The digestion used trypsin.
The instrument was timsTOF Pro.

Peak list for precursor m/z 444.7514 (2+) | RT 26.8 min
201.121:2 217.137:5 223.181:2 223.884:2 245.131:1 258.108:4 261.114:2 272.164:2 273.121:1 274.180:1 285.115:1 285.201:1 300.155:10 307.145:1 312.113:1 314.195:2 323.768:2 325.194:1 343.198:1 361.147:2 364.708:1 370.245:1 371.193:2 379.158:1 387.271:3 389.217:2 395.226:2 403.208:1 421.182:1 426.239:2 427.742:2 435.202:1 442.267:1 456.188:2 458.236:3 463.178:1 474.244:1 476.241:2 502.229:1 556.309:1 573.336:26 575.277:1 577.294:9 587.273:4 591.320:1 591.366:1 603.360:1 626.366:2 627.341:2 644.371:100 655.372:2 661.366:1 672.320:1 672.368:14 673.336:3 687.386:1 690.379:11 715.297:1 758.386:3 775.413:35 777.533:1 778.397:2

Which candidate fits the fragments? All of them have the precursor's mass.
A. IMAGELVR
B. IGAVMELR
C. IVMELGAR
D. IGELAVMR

Answer: A

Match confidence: 98%
Assigned peaks:
217.137	a_2
245.131	b_2
258.108	int(AGE)
300.155	int(GEL)
370.245	y_3-NH3
371.193	int(AGEL)
387.271	y_3
502.229	b_5
556.309	y_5-NH3
573.336	y_5
626.366	y_6-H2O
627.341	y_6-NH3
644.371	y_6
758.386	y_7-NH3
775.413	y_7